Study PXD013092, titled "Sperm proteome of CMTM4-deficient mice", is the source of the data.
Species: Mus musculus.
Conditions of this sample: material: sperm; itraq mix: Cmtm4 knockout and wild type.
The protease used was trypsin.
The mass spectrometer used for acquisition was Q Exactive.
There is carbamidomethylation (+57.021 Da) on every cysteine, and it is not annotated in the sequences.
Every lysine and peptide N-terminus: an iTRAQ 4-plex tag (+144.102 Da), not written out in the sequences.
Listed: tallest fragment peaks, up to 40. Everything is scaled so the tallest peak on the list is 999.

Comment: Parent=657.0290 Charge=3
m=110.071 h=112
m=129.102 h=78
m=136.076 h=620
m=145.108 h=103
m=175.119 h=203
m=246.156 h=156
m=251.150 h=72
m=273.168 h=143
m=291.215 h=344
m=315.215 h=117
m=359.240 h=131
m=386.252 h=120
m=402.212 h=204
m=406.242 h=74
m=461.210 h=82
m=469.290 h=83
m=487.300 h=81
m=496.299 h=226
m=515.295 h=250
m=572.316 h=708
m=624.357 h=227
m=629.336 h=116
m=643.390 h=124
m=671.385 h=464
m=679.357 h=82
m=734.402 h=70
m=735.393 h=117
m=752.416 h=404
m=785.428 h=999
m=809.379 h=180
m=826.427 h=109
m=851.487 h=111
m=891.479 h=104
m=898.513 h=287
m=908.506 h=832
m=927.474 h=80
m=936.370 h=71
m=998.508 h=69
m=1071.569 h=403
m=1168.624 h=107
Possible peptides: {"QELGVNLYGVQQHLAR": "very high"}
Elemental formula: C84[13C]3H141N26[15N]O25
Precursor error: -0.6 ppm
Intensity explained: 80%
Bond coverage: 15 of 15
Explained peaks:
m/z 110.07: immonium H
m/z 136.08: immonium Y
m/z 145.11: tag ion
m/z 175.12: y1
m/z 246.16: y2
m/z 251.15: internal HL
m/z 273.17: b1
m/z 359.24: y3
m/z 402.21: b2
m/z 487.30: a3
m/z 496.30: y4
m/z 515.30: b3
m/z 572.32: b4
m/z 624.36: y5
m/z 643.39: a5
m/z 671.39: b5
m/z 735.39: y6-NH3
m/z 752.42: y6
m/z 785.43: b6
m/z 851.49: y7
m/z 891.48: y8-NH3
m/z 898.51: b7
m/z 908.51: y8
m/z 1071.57: y9